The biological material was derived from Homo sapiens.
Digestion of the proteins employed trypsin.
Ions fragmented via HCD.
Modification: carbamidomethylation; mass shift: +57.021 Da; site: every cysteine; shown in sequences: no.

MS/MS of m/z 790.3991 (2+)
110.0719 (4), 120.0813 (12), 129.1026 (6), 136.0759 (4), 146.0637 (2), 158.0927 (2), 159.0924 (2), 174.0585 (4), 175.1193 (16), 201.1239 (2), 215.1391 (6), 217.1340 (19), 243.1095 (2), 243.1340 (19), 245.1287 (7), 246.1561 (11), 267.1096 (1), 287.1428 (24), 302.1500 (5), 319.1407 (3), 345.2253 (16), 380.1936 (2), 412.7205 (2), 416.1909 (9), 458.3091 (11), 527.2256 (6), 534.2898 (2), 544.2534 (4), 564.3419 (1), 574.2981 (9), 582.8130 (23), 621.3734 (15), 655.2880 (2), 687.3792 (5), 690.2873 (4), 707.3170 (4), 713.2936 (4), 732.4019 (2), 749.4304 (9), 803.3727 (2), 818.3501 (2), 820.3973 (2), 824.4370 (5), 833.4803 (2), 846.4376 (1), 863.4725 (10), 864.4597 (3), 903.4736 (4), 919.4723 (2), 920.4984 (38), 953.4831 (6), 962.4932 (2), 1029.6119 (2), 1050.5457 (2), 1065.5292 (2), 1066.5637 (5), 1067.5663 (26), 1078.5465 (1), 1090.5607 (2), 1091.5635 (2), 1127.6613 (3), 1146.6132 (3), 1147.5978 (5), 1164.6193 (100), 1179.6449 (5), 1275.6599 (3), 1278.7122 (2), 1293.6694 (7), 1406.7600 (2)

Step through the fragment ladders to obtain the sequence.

The precursor at m/z 790.3991, charge 2+, has a neutral mass of 1578.784 Da.

Reading the y ions from the C-terminus, with water plus a proton (19.018) as the start:
y1 175.1193: +156.1015 = R
y2 246.1561: +71.0368 = A
y3 345.2253: +99.0692 = V
y4 458.3091: +113.0838 = L/I
y5 621.3734: +163.0643 = Y
y6 749.4304: +128.0570 = Q
y7 863.4725: +114.0421 = N
y8 920.4984: +57.0259 = G
y9 1067.5663: +147.0679 = F
y10 1164.6193: +97.0530 = P
y11 1293.6694: +129.0501 = E
Beyond the last y ion, up to the whole peptide (MH+): 286.12 = a gap (residues unknown)

The b ions, taken from the N-terminus, build up from a proton (1.007):
b1 174.0585: +173.0512 = M with the terminal +42.01
b2 287.1428: +113.0843 = L/I

The peptide [Acetyl]-MIEPFGNQYIVAR is the match, with a theoretical mass of 1578.786 Da. Caveat: nothing in these steps tells L from I.

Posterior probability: 99%
Peak annotations: immonium F = 120.0813; immonium Y = 136.0759; a1 = 146.0637; y1-NH3 = 158.0927; b1 = 174.0585; y1 = 175.1193; internal-IE-CO = 215.1391; internal-PF-CO = 217.1340; internal-NQ = 243.1095; internal-IE = 243.1340; internal-PF = 245.1287; y2 = 246.1561; b2 = 287.1428; internal-PFG = 302.1500; internal-FGN = 319.1407; y3 = 345.2253; internal-PFGN = 416.1909; y4 = 458.3091; y9++ = 534.2898; internal-PFGNQ = 544.2534; y10-NH3++ = 574.2981; y10++ = 582.8130; y5 = 621.3734; internal-PFGNQY = 707.3170; y6-NH3 = 732.4019; y6 = 749.4304; y7 = 863.4725; y8-NH3 = 903.4736; y8 = 920.4984; y9-NH3 = 1050.5457; y9 = 1067.5663; y10-NH3 = 1147.5978; y10 = 1164.6193; y11-H2O = 1275.6599; y11 = 1293.6694